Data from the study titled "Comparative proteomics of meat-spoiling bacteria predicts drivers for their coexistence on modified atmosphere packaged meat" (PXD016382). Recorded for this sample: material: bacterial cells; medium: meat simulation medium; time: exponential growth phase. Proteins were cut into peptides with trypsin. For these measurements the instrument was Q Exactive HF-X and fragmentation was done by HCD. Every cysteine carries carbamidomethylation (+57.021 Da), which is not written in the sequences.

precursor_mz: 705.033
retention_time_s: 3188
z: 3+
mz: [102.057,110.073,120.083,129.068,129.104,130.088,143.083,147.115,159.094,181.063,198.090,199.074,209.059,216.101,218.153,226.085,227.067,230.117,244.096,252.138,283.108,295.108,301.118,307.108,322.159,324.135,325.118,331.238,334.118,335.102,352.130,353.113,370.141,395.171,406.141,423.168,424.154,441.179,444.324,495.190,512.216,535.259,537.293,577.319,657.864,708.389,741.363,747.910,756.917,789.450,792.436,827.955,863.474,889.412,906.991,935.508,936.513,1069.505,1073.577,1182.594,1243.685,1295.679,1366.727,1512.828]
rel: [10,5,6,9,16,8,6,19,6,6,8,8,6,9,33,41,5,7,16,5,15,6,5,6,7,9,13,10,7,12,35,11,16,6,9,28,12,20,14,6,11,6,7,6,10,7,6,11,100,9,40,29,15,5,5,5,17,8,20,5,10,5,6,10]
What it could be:
1. ENGSAAAPTAGLHFTEDLLAK (99%)
Mods: none
Monoisotopic mass: 2112.0487 Da
Explained intensity: 70%
Protein match: S-adenosylmethionine:tRNA ribosyltransferase-isomerase (queA, A0AAW8RC43)
Position in protein: 172-192
Species: Carnobacterium divergens
Precursor neutral mass: 2112.077 Da
Order not fixed by the main ion series: E1-N2, G11-L12, T15-D17
Peaks accounted for: 102.06 [a1]; 110.07 [immonium H]; 120.08 [immonium F]; 129.07 [internal AG]; 129.10 [y1-H2O]; 130.09 [y1-NH3]; 143.08 [internal AA]; 147.12 [y1]; 216.10 [a2]; 218.15 [y2]; 226.09 [b2-H2O]; 227.07 [b2-NH3]; 230.12 [internal SAA]; 244.10 [b2]; 283.11 [b3-H2O]; 301.12 [b3]; 331.24 [y3]; 370.14 [b4-H2O]; 441.18 [b5-H2O]; 444.32 [y4]; 512.22 [b6-H2O]; 537.29 [y9^2]; 577.32 [internal PTAGLH]; 657.86 [y12^2]; 708.39 [y13^2]; 747.91 [y14-H2O^2]; 756.92 [y14^2]; 789.45 [y7]; 792.44 [y15^2]; 827.96 [y16^2]; 863.47 [y17^2]; 906.99 [y18^2]; 935.51 [y19^2]; 936.51 [y8]; 1073.58 [y9]; 1243.69 [y11]; 1512.83 [y14]